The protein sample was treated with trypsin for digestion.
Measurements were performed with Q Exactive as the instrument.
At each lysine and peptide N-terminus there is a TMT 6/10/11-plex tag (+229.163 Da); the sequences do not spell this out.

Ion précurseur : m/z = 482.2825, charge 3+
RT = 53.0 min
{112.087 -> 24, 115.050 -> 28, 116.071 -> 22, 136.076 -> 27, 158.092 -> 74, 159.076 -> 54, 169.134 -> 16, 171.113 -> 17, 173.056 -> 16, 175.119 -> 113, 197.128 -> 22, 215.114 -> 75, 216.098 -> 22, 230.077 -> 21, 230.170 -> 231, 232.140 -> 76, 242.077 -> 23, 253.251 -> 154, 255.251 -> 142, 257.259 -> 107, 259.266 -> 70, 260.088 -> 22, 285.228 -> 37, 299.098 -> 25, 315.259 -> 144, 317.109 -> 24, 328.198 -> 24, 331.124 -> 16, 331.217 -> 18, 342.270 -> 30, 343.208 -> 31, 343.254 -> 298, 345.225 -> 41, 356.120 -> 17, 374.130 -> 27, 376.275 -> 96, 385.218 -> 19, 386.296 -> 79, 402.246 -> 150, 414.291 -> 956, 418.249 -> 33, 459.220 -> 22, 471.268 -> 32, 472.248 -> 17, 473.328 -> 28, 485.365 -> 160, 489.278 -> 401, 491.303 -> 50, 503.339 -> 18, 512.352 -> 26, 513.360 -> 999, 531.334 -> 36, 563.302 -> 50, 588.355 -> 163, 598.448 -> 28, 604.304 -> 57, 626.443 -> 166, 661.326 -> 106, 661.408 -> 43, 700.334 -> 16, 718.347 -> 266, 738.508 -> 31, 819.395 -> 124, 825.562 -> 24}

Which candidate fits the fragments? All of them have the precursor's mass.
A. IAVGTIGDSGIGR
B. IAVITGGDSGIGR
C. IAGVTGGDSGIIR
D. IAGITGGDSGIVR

B: IAVITGGDSGIGR.

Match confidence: 99%
Peak annotations: 175.119 y1, 232.140 y2, 345.225 y3, 402.246 y4, 489.278 y5, 604.304 y6, 661.326 y7, 718.347 y8, 819.395 y9, 343.254 b1, 414.291 b2, 513.360 b3, 626.443 b4, 158.092 y1-NH3, 215.114 y2-NH3, 328.198 y3-NH3, 385.218 y4-NH3, 471.268 y5-H2O, 472.248 y5-NH3, 700.334 y8-H2O, 315.259 a1, 386.296 a2, 485.365 a3, 598.448 a4, 115.050 internal-GG, 159.076 internal-TG, 171.113 internal-AV, 173.056 internal-GD, 216.098 internal-TGG, 230.077 internal-GGD, 242.077 internal-GDS-H2O, 260.088 internal-GDS, 317.109 internal-GGDS, 331.124 internal-TGGD, 112.087 R-NH3 immonium, 230.170 whole tag